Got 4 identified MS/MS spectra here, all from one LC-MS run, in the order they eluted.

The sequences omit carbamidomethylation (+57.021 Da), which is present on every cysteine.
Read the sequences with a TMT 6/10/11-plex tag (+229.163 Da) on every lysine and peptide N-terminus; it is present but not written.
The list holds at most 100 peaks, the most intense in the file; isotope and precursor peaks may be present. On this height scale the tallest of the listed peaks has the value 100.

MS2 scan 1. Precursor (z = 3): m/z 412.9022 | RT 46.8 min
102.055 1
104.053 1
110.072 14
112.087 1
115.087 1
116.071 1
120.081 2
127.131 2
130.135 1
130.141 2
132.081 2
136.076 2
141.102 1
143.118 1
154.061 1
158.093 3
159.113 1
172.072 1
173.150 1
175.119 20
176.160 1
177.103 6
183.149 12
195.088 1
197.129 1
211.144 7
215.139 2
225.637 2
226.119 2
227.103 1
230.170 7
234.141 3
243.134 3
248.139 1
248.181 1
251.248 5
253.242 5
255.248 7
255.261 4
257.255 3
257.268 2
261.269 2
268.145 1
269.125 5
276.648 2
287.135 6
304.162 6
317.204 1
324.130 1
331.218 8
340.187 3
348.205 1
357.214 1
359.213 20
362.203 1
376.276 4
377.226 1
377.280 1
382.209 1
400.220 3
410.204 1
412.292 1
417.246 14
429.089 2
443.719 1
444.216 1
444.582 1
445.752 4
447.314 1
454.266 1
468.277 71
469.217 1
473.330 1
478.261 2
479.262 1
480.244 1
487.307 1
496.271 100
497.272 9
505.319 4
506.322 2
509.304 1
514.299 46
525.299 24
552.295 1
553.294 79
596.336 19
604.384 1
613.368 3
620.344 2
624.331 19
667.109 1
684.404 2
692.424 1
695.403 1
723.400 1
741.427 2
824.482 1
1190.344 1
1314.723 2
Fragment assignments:
m/z 496.271: b2
m/z 553.294: b3
m/z 468.277: a2
m/z 514.299: y4
m/z 525.299: a3
m/z 175.119: y1
m/z 359.213: b1
m/z 624.331: b4
m/z 596.336: y5-17
m/z 417.246: y3
m/z 110.072: imm H
m/z 183.149: internal PL-28
m/z 497.272: b2 M+1
m/z 331.218: a1
m/z 230.170: cleaved tag
m/z 211.144: internal PL
m/z 287.135: y2-17
m/z 304.162: y2
m/z 243.134: internal LE
m/z 400.220: y3-17
m/z 340.187: internal PLE
m/z 158.093: y1-17
m/z 613.368: y5
m/z 215.139: internal LE-28
m/z 741.427: y7
m/z 478.261: b2-18
m/z 684.404: y6
m/z 127.131: reporter
m/z 130.141: reporter
m/z 195.088: internal HG
m/z 112.087: imm R-17
m/z 695.403: a5
m/z 268.145: b3-18(2+)
m/z 197.129: internal VP
m/z 130.135: reporter
m/z 102.055: imm E
m/z 479.262: b2-18 M+1
m/z 362.203: b5(2+)
m/z 723.400: b5
Rank 1: EHGAVPLER
Estimated probability: 99%
Calculated mass: 1235.6825 Da
Source protein: NSFL1 cofactor p47 (A0A3Q2E0T4)
Stretches of unproven order: none

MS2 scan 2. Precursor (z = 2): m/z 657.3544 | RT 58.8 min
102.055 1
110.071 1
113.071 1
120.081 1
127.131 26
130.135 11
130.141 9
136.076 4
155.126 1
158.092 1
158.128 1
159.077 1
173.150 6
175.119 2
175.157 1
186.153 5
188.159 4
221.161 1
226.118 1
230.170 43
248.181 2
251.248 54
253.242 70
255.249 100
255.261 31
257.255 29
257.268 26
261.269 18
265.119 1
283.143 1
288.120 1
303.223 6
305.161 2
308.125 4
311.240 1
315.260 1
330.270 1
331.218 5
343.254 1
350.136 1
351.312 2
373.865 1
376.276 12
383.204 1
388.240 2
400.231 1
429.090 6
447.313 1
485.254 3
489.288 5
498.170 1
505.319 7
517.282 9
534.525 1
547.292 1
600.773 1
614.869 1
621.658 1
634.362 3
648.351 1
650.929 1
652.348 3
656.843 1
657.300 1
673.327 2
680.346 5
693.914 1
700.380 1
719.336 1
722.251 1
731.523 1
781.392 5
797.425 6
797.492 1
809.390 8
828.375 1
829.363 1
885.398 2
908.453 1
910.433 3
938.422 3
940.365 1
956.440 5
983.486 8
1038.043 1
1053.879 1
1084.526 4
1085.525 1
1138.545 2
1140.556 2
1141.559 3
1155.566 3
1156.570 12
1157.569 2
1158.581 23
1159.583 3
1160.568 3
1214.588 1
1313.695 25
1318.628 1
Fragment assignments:
m/z 230.170: cleaved tag
m/z 127.131: reporter
m/z 1313.695: precursor
m/z 376.276: y1
m/z 130.135: reporter
m/z 517.282: b3
m/z 130.141: reporter
m/z 983.486: y6
m/z 809.390: b5
m/z 505.319: y2
m/z 797.425: y4
m/z 303.223: a1
m/z 489.288: a3
m/z 680.346: b4
m/z 781.392: a5
m/z 331.218: b1
m/z 136.076: imm Y
m/z 634.362: y3
m/z 652.348: a4
m/z 388.240: b2
m/z 908.453: y5-18
m/z 102.055: imm E
m/z 648.351: precursor-18(2+)
Rank 1: TGEYEEK
Estimated probability: 90%
Calculated mass: 1312.6916 Da
Stretches of unproven order: none

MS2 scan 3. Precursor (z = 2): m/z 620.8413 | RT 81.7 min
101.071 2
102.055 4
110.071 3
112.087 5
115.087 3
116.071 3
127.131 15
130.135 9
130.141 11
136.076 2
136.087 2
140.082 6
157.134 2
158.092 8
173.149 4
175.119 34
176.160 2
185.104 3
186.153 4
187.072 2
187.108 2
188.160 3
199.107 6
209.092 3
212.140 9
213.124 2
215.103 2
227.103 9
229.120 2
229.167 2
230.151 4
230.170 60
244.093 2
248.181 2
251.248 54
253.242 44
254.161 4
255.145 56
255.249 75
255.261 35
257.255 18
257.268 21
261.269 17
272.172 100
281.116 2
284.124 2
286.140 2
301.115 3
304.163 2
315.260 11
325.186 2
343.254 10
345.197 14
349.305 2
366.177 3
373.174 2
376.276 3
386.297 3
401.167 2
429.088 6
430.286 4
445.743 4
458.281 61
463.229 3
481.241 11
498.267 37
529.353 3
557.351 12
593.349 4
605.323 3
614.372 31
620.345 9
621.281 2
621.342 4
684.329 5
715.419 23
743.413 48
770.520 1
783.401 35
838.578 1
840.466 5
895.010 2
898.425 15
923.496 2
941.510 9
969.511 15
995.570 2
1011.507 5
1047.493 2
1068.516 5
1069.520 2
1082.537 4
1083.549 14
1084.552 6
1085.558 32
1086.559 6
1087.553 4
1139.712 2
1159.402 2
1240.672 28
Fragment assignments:
m/z 272.172: y2
m/z 458.281: b2
m/z 230.170: cleaved tag
m/z 255.145: y2-17
m/z 743.413: b5
m/z 498.267: y4
m/z 783.401: y7
m/z 175.119: y1
m/z 614.372: b4
m/z 1240.672: precursor
m/z 715.419: a5
m/z 969.511: b7
m/z 127.131: reporter
m/z 898.425: y8
m/z 557.351: b3
m/z 315.260: a1
m/z 130.141: reporter
m/z 481.241: y4-17
m/z 343.254: b1
m/z 941.510: a7
m/z 227.103: internal EP
m/z 130.135: reporter
m/z 158.092: y1-17
m/z 199.107: internal EP-28
m/z 840.466: b6
m/z 112.087: imm R-17
m/z 684.329: y6
m/z 102.055: imm E
m/z 430.286: a2
m/z 254.161: y2-18
m/z 209.092: internal EP-18
m/z 529.353: a3
m/z 286.140: internal VGE
m/z 187.108: internal DV-28
m/z 187.072: internal GE
m/z 284.124: internal GEP
m/z 215.103: internal DV
m/z 401.167: internal DVGE
Rank 1: IDVGEPEPR
Estimated probability: 99%
Calculated mass: 1239.6662 Da
Source protein: Tyrosine--tRNA ligase (A0A3Q2FZ91)
Stretches of unproven order: none

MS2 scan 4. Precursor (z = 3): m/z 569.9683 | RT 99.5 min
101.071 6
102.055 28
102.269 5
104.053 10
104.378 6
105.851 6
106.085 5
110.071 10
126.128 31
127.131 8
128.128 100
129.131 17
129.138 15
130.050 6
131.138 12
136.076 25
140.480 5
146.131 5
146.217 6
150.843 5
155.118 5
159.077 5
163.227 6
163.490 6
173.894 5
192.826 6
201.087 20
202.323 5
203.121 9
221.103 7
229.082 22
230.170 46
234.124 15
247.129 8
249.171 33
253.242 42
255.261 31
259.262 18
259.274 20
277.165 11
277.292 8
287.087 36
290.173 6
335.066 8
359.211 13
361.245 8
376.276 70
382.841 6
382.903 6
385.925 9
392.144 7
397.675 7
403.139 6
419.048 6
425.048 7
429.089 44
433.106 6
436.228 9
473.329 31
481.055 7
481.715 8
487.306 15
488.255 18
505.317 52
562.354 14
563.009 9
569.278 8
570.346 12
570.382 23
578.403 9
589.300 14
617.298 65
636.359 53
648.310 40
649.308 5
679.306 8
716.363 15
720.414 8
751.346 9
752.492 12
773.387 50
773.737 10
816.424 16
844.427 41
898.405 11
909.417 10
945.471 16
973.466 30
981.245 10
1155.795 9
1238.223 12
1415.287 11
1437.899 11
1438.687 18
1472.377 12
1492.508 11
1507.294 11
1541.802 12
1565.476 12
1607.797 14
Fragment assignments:
m/z 128.128: reporter
m/z 376.276: y1
m/z 617.298: b3
m/z 636.359: y3
m/z 505.317: y2
m/z 773.387: b5
m/z 230.170: cleaved tag
m/z 844.427: b6
m/z 126.128: reporter
m/z 973.466: b7
m/z 102.055: imm E
m/z 488.255: b2
m/z 129.131: reporter
m/z 945.471: a7
m/z 816.424: a6
m/z 716.363: b4
m/z 129.138: reporter
m/z 487.306: y2-18
m/z 589.300: a3
m/z 359.211: b1
m/z 131.138: reporter
m/z 104.053: imm M
m/z 127.131: reporter
Rank 1: EEEVGAEVMEK
Estimated probability: 99%
Calculated mass: 1706.8802 Da
Source protein: Zgc:153704 (A0A3Q2G183)
Stretches of unproven order: none

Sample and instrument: The sample was obtained from Cyprinodon variegatus. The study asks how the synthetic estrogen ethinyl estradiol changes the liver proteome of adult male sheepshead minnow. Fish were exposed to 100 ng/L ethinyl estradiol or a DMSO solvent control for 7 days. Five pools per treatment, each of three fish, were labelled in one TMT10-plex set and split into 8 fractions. Experimental condition: run type: fraction series; material: liver; sex: male; TMT mix: 5 ethinyl estradiol 100 ng/L pools and 5 solvent control (DMSO) pools; time: 7 days exposure. Proteins were subjected to digestion with trypsin. Instrument | LTQ Orbitrap Elite.